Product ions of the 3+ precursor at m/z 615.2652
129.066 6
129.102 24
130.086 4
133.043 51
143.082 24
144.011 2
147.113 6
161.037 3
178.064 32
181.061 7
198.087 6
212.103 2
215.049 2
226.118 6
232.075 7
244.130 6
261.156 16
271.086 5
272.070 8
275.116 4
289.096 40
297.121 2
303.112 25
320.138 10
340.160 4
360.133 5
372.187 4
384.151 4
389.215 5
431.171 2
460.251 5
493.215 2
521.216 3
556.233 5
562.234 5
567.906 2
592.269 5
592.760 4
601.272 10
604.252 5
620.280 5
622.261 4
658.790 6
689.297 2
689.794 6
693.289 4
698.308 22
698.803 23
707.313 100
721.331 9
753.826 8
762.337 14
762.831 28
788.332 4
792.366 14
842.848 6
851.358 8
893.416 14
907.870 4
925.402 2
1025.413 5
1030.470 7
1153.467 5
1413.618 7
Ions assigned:
| m/z | ion |
|---|---|
| 129.102 | y(1)-H2O |
| 130.086 | y(1)-NH3 |
| 133.043 | immonium C(cam) |
| 143.082 | b(2) |
| 147.113 | y(1) |
| 226.118 | int(QP) |
| 232.075 | int(AC(+57.02)) |
| 244.130 | y(2)-NH3 |
| 261.156 | y(2) |
| 275.116 | a(3) |
| 289.096 | int(C(+57.02)Q) |
| 303.112 | b(3) |
| 360.133 | int(AC(+57.02)Q) |
| 372.187 | y(3)-NH3 |
| 384.151 | int(PDGN) |
| 389.215 | y(3) |
| 431.171 | b(4) |
| 460.251 | y(4) |
| 562.234 | b(11)^2 |
| 567.906 | y(15)^3 |
| 592.269 | y(11)-H2O^2 |
| 592.760 | y(11)-NH3^2 |
| 601.272 | y(11)^2 |
| 620.280 | y(5) |
| 622.261 | int(PDGNHT) |
| 658.790 | y(12)^2 |
| 698.308 | y(13)-H2O^2 |
| 698.803 | y(13)-NH3^2 |
| 707.313 | y(13)^2 |
| 721.331 | y(6) |
| 762.337 | y(14)-H2O^2 |
| 762.831 | y(14)-NH3^2 |
| 792.366 | y(7) |
| 842.848 | y(15)-NH3^2 |
| 851.358 | y(15)^2 |
| 893.416 | y(8) |
| 1030.470 | y(9) |
| 1413.618 | y(13) |
Call: AAC(+57.02)QPDGNHTATC(+57.02)AQNK
Posterior probability: 0.99
Other possibilities: none
Modified residues: carbamidomethylation on C3 and carbamidomethylation on C13
Calculated mass: 1842.7737 Da
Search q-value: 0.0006
Order not fixed by the main ion series: G7-N8

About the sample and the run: This one is from Giardia lamblia ATCC 50803. Trophozoites grown to 80% confluence in TYI-S-33, PBS-washed pellets lysed in octyl glucopyranoside/6 M urea, reduced, alkylated, on-filter trypsin digest; label-free 150 min C18 reversed-phase gradient on Q Exactive Plus Orbitrap. Recorded for this sample: material: trophozoite cells; medium: TYI-S-33; strain: WB-C6; genotype: parental, metronidazole sensitive. Enzyme: trypsin. Mass spectrometer Q Exactive Plus, fragmentation HCD.